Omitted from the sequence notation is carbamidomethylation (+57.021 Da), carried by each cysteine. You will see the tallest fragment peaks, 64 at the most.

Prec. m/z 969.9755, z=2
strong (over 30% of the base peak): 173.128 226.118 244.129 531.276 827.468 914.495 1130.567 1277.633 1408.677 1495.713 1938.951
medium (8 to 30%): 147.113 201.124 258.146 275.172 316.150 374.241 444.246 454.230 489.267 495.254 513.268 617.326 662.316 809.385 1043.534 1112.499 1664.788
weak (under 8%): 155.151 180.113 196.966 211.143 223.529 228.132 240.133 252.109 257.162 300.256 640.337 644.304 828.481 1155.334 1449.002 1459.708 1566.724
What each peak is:
147.113	y1 +K
275.172	y2 +Q
374.241	y3 +V
489.267	y4 +D
617.326	y5 +Q
827.468	y7 +PL
914.495	y8 +S
1043.534	y9 +E
1130.567	y10 +S
1277.633	y11 +F
1408.677	y12 +M
1495.713	y13 +S
201.124	b2 +SL
316.150	b3 +D
444.246	b4 +K
531.276	b5 +S
662.316	b6 +M
809.385	b7 +F
1112.499	b10 +SES
1664.788	b15
257.162	y2-H2O
258.146	y2-NH3
513.268	b5-H2O
644.304	b6-H2O
173.128	a2
1938.951	parent
211.143	int(PL)
228.132	int(VQ)
244.129	int(DK)
454.230	int(PLQD)
Proposed sequence: SLDKSMFSESPLQDVQK [0.99]
Modified residues: none; Formula: C83H135N21O30S; Matched intensity: 88%; Observed mass: 1937.936 Da

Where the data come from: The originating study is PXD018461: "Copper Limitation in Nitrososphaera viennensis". Taxon: Nitrososphaera viennensis EN76. The protease used was trypsin. Mass spectrometer: Q Exactive Plus. Multiply charged fragments may be listed at their singly charged m/z, since the data were charge-deconvoluted.